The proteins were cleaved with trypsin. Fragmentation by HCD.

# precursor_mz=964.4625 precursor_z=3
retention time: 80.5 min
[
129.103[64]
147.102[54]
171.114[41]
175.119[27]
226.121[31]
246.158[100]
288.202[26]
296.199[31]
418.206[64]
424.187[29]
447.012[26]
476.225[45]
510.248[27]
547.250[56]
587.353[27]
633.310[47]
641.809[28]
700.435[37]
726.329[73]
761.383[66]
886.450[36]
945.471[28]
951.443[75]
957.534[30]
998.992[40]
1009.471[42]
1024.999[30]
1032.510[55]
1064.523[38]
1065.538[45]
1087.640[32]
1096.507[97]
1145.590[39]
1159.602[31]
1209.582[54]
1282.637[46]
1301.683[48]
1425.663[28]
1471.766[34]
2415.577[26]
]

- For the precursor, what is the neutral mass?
  Taking the proton mass 1.00728 off the m/z and then multiplying by 3 gives 2890.366 Da.

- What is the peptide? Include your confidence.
  MHQLSEPQIMSIASELSTM(+15.99)TIEGDAR, 99%

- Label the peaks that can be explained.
  175.119 -> y1, 246.158 -> y2, 418.206 -> y4, 547.250 -> y5, 761.383 -> y7, 1009.471 -> y9, 1096.507 -> y10, 1209.582 -> y11, 1425.663 -> y13, 510.248 -> b4, 726.329 -> b6, 951.443 -> b8, 476.225 -> b8++, 1064.523 -> b9, 641.809 -> b11++, 945.471 -> y9-CH4SO, 1145.590 -> y11-CH4SO, 226.121 -> PQ internal